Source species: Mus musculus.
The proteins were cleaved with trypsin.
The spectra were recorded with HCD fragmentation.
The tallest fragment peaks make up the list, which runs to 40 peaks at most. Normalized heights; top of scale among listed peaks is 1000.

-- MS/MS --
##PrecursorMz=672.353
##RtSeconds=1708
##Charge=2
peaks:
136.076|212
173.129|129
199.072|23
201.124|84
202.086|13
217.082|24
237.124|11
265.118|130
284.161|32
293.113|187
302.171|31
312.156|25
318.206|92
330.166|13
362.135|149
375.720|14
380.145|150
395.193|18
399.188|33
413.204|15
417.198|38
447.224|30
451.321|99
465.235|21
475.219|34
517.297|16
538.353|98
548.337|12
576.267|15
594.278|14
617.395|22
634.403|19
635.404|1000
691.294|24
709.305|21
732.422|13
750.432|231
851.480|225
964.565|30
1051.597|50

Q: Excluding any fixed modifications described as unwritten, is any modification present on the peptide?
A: Yes - a TMTpro tag on K9.

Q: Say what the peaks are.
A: y1 +K[+304.2071] at 451.321 | y2 +S at 538.353 | y3 +P at 635.404 | y4 +D at 750.432 | y4++ at 375.720 | y5 +T at 851.480 | y6 +L at 964.565 | y7 +S at 1051.597 | b2 +YE at 293.113 | b3 +S at 380.145 | b5 +LT at 594.278 | b6 +D at 709.305 | y3-H2O at 617.395 | y4-H2O at 732.422 | y7-H2O++ at 517.297 | b3-H2O at 362.135 | b4-H2O at 475.219 | b5-H2O at 576.267 | b6-H2O at 691.294 | a2 at 265.118 | internal SL-CO at 173.129 | internal ES-H2O at 199.072 | internal SL at 201.124 | internal ES at 217.082 | internal SLT-H2O at 284.161 | internal SLT at 302.171 | internal ESL-H2O at 312.156 | internal ESL at 330.166 | internal SLTD at 417.198 | imm Y at 136.076

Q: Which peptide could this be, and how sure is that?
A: YESLTDPSK[+304.2071] (0.99)

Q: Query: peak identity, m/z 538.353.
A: The peak at m/z 538.353 is y2: the last 2 residues (SK), charge 1+.

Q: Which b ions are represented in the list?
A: b2, b3, b5 and b6.